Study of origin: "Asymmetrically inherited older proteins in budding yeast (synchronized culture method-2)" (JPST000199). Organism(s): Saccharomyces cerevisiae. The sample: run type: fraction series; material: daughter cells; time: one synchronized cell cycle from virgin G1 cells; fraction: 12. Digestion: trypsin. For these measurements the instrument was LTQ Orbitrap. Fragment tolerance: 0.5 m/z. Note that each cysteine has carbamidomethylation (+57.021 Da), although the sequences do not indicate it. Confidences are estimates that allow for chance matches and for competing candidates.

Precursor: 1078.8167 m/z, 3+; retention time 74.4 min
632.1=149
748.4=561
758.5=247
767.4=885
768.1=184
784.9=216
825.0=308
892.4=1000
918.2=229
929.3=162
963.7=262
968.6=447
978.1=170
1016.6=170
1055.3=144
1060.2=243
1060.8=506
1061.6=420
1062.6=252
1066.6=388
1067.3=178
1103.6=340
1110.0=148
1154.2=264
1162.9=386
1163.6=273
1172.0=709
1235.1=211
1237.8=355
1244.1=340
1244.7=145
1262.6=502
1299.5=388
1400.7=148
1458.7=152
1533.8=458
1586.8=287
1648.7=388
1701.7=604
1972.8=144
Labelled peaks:
- y10, 892.4
- y17(2+), 767.4
- b23(2+), 1172.0
- b16, 1701.7
- y8, 748.4
- y14, 1262.6
- y17, 1533.8
- y20(2+), 968.6
- b13, 1299.5
- y22(2+), 1066.6
- y18, 1648.7
- y26(2+), 1237.8
- b25(2+), 1244.1
- b11, 1103.6
- y18(2+), 825.0
- b15, 1586.8
- y17-H2O(2+), 758.5
- y19(2+), 918.2
- b15-H2O(2+), 784.9
- b25-H2O(2+), 1235.1
- b19-H2O(2+), 978.1
- b9, 929.3
- b30(2+), 1458.7
- y14(2+), 632.1
- b14, 1400.7
- y23(2+), 1110.0
- b19, 1972.8
Match: HNFGMSSPASSPVTWDPSSPSSVGSPTSGSGSR (confidence 0.90)
Elemental formula: C135H204N40O51S | Error: -1.1 ppm | Intensity explained: 74% | Protein's organism: Saccharomyces cerevisiae